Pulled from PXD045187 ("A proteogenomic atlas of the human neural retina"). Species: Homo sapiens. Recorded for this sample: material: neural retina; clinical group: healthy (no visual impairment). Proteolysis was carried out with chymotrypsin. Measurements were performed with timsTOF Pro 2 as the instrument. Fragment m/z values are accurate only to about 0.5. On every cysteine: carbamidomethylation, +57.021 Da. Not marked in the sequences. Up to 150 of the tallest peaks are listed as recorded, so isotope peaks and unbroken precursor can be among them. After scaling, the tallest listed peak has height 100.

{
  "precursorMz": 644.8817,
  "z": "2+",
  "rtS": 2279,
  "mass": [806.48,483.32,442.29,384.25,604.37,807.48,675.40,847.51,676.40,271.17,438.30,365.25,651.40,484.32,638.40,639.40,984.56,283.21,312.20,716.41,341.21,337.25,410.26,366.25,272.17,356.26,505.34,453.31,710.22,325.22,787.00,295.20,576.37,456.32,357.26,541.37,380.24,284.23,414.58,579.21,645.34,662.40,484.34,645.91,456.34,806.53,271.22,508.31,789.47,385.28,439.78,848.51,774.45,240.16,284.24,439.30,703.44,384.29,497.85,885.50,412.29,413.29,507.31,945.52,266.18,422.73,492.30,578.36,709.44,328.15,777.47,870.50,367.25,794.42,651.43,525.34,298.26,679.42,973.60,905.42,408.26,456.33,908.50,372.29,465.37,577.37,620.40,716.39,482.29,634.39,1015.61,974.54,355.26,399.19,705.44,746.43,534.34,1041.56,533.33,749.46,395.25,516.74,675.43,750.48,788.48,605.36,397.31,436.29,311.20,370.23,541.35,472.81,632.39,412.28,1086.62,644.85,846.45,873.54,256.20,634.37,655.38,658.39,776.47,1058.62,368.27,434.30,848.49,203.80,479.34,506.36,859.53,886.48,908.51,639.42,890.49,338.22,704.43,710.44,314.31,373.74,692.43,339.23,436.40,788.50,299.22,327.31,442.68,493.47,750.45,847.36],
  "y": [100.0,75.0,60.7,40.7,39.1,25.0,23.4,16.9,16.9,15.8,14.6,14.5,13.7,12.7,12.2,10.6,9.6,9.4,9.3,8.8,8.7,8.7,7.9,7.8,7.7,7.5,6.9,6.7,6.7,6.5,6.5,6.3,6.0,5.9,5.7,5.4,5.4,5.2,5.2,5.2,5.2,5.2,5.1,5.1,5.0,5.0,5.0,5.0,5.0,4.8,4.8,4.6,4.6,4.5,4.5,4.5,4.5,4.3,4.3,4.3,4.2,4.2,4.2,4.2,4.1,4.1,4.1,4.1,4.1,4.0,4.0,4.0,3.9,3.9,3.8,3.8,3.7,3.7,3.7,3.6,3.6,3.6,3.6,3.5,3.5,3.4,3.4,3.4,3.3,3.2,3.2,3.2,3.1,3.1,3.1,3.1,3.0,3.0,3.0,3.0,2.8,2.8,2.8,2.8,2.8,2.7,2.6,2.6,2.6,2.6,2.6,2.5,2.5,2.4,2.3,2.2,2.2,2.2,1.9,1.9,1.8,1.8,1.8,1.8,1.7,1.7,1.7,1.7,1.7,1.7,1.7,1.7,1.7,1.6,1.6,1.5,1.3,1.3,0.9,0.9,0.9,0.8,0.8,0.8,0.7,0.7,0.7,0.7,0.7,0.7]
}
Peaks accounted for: [(442.29, "y5"), (541.37, "y6"), (638.40, "y7"), (709.44, "y8"), (806.48, "y9"), (271.17, "b3"), (384.25, "b4"), (483.32, "b5"), (651.40, "b7"), (847.51, "b9"), (1015.61, "b11"), (1086.62, "b12"), (465.37, "b5-H2O"), (634.39, "b7-NH3"), (356.26, "a4"), (484.32, "b5 M+1"), (848.49, "b9 M+1")]
Likeliest peptide: AAQLVPAPVPAAAL
Confidence: 99%
PTMs: none | Intensity explained: 38% | Bonds covered: 9 of 13 | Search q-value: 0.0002 | Protein: ProSAAS (PCSK1N, Q9UHG2) | Order taken from the database: A1-Q3, P10-A11, A13-L14